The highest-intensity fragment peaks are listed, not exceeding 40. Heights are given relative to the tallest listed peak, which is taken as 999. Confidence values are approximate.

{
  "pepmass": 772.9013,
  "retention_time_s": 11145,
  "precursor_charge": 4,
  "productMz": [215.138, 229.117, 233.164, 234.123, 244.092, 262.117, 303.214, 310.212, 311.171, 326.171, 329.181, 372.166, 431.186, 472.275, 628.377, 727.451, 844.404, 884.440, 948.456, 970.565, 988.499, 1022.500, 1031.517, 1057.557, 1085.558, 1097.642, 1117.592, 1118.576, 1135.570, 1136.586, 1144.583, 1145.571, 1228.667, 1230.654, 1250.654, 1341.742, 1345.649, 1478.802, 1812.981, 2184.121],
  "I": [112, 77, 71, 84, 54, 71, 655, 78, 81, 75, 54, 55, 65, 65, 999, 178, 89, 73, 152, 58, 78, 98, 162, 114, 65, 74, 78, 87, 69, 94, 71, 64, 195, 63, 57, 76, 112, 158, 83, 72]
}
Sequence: ITNFNSDLADSVVYAHLMEQIVPIDKR (strong)
Molecular formula: C137H218N36O43S; Share of listed intensity explained: 62%; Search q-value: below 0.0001; Neutral mass: 3087.576 Da; Stretches of unproven order: I1-T2, F4-L8, A9-A15, E19-I21, P23-D25, K26-R27
Ions assigned: 215.138 = b2, 229.117 = DL internal, 234.123 = NF-28 internal, 262.117 = NF internal, 303.214 = y2, 310.212 = IVP internal, 311.171 = b3-18, 326.171 = PID internal, 329.181 = b3, 372.166 = YAH internal, 628.377 = y5, 727.451 = y6, 1097.642 = y9, 1228.667 = y10, 1341.742 = y11, 1478.802 = y12, 2184.121 = y19

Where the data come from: Sample source (organism): Schistosoma mansoni. Proteins were digested with trypsin.